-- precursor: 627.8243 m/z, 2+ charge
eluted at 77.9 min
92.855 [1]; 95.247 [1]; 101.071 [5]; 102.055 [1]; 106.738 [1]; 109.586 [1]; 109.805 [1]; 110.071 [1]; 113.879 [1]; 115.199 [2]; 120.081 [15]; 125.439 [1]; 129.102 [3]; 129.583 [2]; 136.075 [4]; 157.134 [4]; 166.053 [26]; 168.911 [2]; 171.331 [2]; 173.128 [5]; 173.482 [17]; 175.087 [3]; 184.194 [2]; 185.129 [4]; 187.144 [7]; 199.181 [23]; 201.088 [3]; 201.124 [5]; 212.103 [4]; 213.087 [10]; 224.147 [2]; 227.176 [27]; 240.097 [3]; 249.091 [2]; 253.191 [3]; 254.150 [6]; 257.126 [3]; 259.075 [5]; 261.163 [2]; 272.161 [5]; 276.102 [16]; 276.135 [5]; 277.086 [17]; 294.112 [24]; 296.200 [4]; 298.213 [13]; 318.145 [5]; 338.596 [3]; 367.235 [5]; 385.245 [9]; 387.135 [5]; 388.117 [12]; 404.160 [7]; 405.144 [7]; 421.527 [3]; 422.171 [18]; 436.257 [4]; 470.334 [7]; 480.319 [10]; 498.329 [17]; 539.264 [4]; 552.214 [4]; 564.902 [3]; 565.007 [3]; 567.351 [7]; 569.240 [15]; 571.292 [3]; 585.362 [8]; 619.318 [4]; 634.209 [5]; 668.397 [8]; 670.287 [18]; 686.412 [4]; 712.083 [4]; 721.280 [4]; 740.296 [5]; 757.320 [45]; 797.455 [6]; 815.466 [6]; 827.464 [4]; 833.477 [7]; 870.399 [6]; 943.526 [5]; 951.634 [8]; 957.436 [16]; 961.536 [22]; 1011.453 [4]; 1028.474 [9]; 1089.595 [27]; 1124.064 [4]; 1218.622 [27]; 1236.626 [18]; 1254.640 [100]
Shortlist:
  ILASLSTFQQM[Oxidation] (prob. 99%)
Modified residues: oxidation on M11 | Calculated monoisotopic mass: 1253.6326 Da | Share of listed intensity explained: 73% | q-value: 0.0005 | Stretches of unproven order: none
Marked peaks:
101.071  immonium Q
102.055  y1-CH4SO
120.081  immonium F
157.134  internal-LA-CO
166.053  y1
173.128  internal-SL-CO
185.129  internal-LA
199.181  a2
201.124  internal-SL
227.176  b2
254.150  internal-LAS-H2O
257.126  internal-QQ
272.161  internal-LAS
276.102  y2-H2O
276.135  internal-FQ
277.086  y2-NH3
294.112  y2
298.213  b3
367.235  b4-H2O
385.245  b4
404.160  y3-H2O
405.144  y3-NH3
422.171  y3
470.334  a5
480.319  b5-H2O
498.329  b5
552.214  y4-NH3
567.351  b6-H2O
569.240  y4
585.362  b6
668.397  b7-H2O
670.287  y5
686.412  b7
740.296  y6-NH3
757.320  y6
815.466  b8-H2O
833.477  b8
870.399  y7
943.526  b9-H2O
957.436  y8
961.536  b9
1011.453  y9-NH3
1028.474  y9
1089.595  b10
1254.640  precursor

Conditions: This sample is of Homo sapiens origin. Experimental condition: run type: fraction series; strain: SK-N-MC expressing HLA-A*02:01; material: cells; health: Ewing sarcoma; treatment: untreated; extract: HLA class I peptides (bb7.2 immunoprecipitation); fraction: 8. The spectra come from peptides that were not subjected to protease digestion. Spectra were acquired on Orbitrap Fusion.